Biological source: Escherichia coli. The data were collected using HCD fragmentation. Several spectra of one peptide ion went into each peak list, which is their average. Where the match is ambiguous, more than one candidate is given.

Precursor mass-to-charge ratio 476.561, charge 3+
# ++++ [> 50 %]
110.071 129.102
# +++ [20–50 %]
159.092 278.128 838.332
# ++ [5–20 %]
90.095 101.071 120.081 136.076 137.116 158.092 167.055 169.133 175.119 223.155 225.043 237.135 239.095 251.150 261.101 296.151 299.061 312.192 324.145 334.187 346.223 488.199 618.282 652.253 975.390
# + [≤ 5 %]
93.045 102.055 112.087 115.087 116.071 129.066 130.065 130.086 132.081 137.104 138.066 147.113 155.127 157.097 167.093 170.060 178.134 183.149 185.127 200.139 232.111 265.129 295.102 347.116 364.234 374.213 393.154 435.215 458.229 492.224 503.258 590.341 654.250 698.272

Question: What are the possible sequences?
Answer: GAKPVHWC(cam)VDCR, almost certain

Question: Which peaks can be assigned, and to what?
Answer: 101.07 [a(2)], 110.07 [immonium H], 112.09 [immonium R-NH3], 120.08 [b(3)-H2O^2+], 129.07 [b(2)], 158.09 [y(1)-NH3], 159.09 [immonium W], 175.12 [y(1)], 200.14 [AK internal], 237.14 [VH internal], 261.10 [y(2)-NH3], 278.13 [y(2)], 296.15 [HW-CO internal], 324.15 [HW internal], 334.19 [PVH internal], 347.12 [WC(cam) internal], 393.15 [y(3)], 488.20 [y(7)^2+], 492.22 [y(4)], 590.34 [b(6)], 652.25 [y(5)], 838.33 [y(6)], 975.39 [y(7)]

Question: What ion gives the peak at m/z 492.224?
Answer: m/z 492.224 represents y(4), namely the last 4 residues (VDCR), charge 1+.